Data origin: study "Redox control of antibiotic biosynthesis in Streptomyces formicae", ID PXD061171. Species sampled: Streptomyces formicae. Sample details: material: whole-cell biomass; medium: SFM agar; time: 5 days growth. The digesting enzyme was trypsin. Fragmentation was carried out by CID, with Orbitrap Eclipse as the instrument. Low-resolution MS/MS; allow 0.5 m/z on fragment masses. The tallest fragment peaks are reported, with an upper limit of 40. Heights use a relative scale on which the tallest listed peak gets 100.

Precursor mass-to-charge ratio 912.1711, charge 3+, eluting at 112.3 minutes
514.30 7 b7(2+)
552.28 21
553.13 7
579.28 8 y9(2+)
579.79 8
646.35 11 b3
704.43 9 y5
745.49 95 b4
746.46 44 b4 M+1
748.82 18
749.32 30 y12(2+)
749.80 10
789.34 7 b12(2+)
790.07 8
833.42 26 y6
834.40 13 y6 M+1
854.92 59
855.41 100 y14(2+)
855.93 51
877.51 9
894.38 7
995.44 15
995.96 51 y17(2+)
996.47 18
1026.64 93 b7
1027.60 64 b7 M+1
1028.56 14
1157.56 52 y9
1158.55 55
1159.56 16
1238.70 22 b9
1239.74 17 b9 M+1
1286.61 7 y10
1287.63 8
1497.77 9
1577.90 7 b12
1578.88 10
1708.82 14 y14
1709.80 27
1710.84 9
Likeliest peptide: [TMTpro]-EVLVPALPDPLEPVQEWLTER (probable)
Modified residues: a TMTpro tag on the N-terminus
Elemental formula: C120[13C]7H201N27[15N]2O37
Calculated monoisotopic mass: 2733.4914 Da
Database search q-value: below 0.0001
Organism: Streptomyces formicae
Neutral mass: 2733.491 Da
Order not fixed by the main ion series: E1-L3, P5-L7, P8-D9, P10-L11, P13-Q15, W17-R21